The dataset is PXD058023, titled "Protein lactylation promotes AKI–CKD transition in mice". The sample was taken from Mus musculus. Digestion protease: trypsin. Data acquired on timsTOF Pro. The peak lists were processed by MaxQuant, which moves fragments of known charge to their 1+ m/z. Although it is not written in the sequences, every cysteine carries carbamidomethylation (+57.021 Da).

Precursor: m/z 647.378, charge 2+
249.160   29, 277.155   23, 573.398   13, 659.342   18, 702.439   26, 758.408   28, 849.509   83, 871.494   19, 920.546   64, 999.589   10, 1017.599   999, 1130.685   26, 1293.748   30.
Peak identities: y4 (573.398) | y5 (702.439) | y6 (849.509) | y7 (920.546) | y8 (1017.599) | y9 (1130.685) | b2 (277.155) | y8-H2O (999.589) | a2 (249.160) | precursor (1293.748) | int. PAFEK[hydroxyisobutyryl] (659.342) | int. PAFEK[hydroxyisobutyryl]V (758.408)
Plausible peptides: {"YLPAFEK[hydroxyisobutyryl]VLK": "85%"}
Mods: hydroxyisobutyrylation on K7 | Calculated monoisotopic mass: 1292.7380 Da | Bond coverage: 6 of 9 | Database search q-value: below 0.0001 | Observed mass: 1292.741 Da | Residues the ladder does not order: K7-K10